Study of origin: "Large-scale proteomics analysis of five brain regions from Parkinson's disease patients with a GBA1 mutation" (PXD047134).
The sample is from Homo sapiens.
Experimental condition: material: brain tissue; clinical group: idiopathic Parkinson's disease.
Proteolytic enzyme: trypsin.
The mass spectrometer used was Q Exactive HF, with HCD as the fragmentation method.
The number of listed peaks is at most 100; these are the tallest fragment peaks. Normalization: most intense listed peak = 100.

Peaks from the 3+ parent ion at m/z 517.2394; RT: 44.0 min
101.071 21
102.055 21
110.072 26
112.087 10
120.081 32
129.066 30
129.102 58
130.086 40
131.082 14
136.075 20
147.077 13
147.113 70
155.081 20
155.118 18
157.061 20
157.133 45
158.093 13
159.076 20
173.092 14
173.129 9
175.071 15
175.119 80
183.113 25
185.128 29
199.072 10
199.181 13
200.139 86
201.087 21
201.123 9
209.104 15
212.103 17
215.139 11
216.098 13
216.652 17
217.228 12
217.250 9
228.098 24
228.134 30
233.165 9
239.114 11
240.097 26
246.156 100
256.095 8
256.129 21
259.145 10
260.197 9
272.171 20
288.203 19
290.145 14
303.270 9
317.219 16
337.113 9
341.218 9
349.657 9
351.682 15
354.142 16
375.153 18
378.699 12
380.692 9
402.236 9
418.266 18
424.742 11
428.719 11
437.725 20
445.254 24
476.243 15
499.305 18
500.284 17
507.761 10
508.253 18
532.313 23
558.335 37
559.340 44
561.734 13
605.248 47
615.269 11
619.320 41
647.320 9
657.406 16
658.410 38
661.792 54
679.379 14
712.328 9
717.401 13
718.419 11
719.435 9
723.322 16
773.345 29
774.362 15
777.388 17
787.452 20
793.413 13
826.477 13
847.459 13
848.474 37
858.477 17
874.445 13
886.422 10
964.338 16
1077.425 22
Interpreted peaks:
y1 +R: 175.119
y2 +A: 246.156
y4 2+ +RD: 259.145
y9 2+: 561.734
y10 2+ +S: 605.248
y11 2+ +L: 661.792
b2 +NL: 228.134
b3 +L: 341.218
y1-NH3: 158.093
a2: 200.139
imm(E): 102.055
imm(R-NH3): 112.087
Leading candidate: NLLSC[Carbamidomethyl]ENSDRDAR
Estimated probability: 99%
Chemical formula: C59H100N22O25S; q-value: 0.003; Source protein: Glutamate decarboxylase 1 (GAD1, Q99259); Residues: 75-87; Residues whose order the peaks leave open: N1-L2, C5-D9, R10-D11